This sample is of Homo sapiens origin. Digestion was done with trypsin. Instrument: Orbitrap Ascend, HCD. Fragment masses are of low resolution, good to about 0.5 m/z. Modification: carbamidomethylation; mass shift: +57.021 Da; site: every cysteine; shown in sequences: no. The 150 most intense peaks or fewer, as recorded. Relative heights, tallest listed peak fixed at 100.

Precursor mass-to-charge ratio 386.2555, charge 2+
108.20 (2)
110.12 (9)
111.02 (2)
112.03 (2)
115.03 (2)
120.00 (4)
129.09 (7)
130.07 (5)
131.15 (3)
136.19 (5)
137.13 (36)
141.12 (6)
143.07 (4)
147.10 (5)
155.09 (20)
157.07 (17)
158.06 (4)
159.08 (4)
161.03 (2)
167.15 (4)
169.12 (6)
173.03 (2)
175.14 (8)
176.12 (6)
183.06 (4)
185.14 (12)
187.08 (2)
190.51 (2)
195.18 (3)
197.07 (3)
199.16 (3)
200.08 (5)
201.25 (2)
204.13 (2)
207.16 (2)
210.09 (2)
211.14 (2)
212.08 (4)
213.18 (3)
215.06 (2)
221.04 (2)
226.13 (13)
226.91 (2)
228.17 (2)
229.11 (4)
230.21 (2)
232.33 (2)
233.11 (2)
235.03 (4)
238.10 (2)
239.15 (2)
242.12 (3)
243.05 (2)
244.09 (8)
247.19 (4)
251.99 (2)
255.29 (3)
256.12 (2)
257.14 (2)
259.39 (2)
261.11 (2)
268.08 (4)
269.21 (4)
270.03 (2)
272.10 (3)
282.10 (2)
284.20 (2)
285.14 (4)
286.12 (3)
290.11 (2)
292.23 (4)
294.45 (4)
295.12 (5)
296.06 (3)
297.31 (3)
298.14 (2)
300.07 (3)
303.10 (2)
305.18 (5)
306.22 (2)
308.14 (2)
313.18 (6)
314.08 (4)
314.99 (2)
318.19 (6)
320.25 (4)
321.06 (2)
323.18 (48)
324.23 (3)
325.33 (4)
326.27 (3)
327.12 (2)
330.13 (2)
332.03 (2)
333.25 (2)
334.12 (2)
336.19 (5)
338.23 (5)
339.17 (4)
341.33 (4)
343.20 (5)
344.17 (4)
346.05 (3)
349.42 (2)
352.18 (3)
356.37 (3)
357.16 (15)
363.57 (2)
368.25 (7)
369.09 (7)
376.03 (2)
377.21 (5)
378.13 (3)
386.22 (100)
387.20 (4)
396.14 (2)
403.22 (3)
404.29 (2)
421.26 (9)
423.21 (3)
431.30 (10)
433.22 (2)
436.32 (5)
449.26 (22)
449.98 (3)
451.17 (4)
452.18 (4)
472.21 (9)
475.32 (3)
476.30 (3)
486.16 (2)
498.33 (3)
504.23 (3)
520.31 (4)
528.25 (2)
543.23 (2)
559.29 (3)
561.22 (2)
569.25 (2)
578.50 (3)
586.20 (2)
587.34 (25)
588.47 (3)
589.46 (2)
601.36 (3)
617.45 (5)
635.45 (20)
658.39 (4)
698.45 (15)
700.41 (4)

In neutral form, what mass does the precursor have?
The m/z less the proton mass (1.00728), all multiplied by 2, is 770.496 Da.

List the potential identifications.
K(+8.01)GAAIPAK(+8.01) (confidence 0.99)

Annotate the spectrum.
y1: 155.09
y2: 226.13
y3: 323.18
y4: 436.32
y7: 635.45
b4: 336.19
b5: 449.26
b7: 617.45
y1-H2O: 137.13
y3-H2O: 305.18
b3-H2O: 247.19
b5-H2O: 431.30
parent-H2O++: 377.21

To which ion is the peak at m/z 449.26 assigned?
The m/z 449.26 peak is b5, meaning the first 5 residues (KGAAI), charge 1+.

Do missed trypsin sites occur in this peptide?
No missed sites.